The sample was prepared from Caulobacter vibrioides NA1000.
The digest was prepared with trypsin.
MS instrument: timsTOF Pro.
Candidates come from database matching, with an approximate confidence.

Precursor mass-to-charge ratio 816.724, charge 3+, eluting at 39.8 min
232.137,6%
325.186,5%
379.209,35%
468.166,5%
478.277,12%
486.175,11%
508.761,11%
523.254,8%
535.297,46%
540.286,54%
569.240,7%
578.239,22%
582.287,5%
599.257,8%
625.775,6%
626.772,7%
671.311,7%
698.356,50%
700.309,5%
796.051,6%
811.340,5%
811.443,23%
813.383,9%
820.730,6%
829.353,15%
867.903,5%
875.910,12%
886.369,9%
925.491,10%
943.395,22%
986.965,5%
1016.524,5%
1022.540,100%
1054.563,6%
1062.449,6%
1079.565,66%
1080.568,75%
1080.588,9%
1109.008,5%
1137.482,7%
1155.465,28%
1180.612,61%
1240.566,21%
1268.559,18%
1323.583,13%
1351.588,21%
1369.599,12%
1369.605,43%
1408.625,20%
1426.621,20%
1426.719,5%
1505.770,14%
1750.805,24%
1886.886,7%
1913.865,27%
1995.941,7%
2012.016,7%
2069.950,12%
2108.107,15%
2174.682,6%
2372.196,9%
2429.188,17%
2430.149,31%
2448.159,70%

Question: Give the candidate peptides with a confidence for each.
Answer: {"SC[Carbamidomethyl]HTITEGGPDLTGPNLYGVFGR": 0.99}

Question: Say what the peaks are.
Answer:
m/z 232.137: y2
m/z 379.209: y3
m/z 478.277: y4
m/z 535.297: y5
m/z 698.356: y6
m/z 811.443: y7
m/z 925.491: y8
m/z 1022.540: y9
m/z 1079.565: y10
m/z 540.286: y10++
m/z 1180.612: y11
m/z 1505.770: y14
m/z 486.175: b4
m/z 599.257: b5
m/z 700.309: b6
m/z 829.353: b7
m/z 886.369: b8
m/z 943.395: b9
m/z 1155.465: b11
m/z 578.239: b11++
m/z 1268.559: b12
m/z 1369.605: b13
m/z 1426.621: b14
m/z 1750.805: b17
m/z 875.910: b17++
m/z 1913.865: b18
m/z 2069.950: b20
m/z 1109.008: b21++
m/z 582.287: y11-NH3++
m/z 468.166: b4-H2O
m/z 811.340: b7-H2O
m/z 569.240: b11-H2O++
m/z 625.775: b12-H2O++
m/z 1351.588: b13-H2O
m/z 1408.625: b14-H2O
m/z 1240.566: a12
m/z 2448.159: precursor
m/z 325.186: internal-PNL
m/z 1080.568: y10 iso1

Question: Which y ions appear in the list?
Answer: y2, y3, y4, y5, y6, y7, y8, y9, y10, y11 and y14.

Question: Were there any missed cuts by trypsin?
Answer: Missed cleavages: none.

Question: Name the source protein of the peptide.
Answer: Cytochrome c (CCNA_01268, A0A0H3C7Q4), residues 75 to 97.

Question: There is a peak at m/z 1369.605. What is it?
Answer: The peak at m/z 1369.605 is b13: the first 13 residues (SCHTITEGGPDLT), charge 1+.